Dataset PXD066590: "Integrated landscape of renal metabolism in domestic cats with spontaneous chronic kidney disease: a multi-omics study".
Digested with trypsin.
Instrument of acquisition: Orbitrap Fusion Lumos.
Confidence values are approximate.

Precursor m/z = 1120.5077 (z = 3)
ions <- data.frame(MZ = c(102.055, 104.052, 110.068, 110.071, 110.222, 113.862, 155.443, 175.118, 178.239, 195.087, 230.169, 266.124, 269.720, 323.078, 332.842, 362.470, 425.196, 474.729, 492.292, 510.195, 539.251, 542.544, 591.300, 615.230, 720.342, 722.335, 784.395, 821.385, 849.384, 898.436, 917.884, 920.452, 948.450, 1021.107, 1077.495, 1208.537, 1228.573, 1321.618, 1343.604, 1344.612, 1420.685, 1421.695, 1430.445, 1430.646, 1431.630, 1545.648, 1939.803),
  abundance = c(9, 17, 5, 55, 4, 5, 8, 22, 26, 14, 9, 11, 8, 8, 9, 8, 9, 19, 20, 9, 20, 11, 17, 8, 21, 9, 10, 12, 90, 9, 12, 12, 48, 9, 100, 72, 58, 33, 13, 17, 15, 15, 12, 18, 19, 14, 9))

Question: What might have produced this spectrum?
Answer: (+229.16)-MTEEEVEMLVAGHEDSN(+0.98)GC(+57.02)INYEAFVR
Estimated probability: 0.99

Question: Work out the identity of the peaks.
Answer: 175.118 = y1, 492.292 = y4, 784.395 = y6, 898.436 = y7, 1228.573 = y10, 1343.604 = y11, 1430.646 = y12, 1545.648 = y13, 1939.803 = y17, 591.300 = b3, 720.342 = b4, 849.384 = b5, 948.450 = b6, 1077.495 = b7, 1208.537 = b8, 1321.618 = b9, 1420.685 = b10, 821.385 = a5, 920.452 = a6, 195.087 = int(GH), 266.124 = int(AGH), 102.055 = imm(E), 104.052 = imm(M), 110.071 = imm(H), 230.169 = whole tag, 1344.612 = y11 13C, 1421.695 = b10 13C

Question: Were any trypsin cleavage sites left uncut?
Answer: Zero.

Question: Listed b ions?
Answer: b3, b4, b5, b6, b7, b8, b9 and b10.